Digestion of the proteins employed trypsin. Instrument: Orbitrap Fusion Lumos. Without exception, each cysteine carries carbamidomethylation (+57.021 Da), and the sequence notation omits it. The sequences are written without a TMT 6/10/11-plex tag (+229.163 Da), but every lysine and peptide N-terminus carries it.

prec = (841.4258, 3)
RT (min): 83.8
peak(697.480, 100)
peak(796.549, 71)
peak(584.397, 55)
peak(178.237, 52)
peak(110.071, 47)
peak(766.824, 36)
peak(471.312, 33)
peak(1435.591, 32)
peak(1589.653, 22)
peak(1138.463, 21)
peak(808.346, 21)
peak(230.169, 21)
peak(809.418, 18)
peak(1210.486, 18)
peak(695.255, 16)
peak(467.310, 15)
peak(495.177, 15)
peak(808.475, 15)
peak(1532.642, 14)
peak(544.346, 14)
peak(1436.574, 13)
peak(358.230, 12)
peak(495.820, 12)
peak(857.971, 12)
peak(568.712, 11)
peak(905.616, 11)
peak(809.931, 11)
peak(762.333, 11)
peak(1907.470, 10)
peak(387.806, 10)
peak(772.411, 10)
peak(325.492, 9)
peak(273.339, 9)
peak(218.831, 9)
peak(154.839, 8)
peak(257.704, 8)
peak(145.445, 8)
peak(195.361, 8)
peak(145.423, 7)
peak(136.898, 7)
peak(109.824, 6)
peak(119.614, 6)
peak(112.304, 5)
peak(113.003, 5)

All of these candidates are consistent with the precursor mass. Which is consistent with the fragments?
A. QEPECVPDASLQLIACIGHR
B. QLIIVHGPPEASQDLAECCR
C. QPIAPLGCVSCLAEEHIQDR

B - QLIIVHGPPEASQDLAECCR. Matched b and y ions: 1 for A, 17 for B and 1 for C.

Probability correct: 0.99
Explained peaks: 110.071 immonium H; 230.169 tag ion; 358.230 b1; 467.310 b6(2+); 471.312 b2; 495.177 y3; 495.820 b7(2+); 544.346 b8(2+); 584.397 b3; 695.255 y5; 697.480 b4; 766.824 y13(2+); 796.549 b5; 808.346 y6; 857.971 b14(2+); 1138.463 y9; 1435.591 y12; 1532.642 y13; 1589.653 y14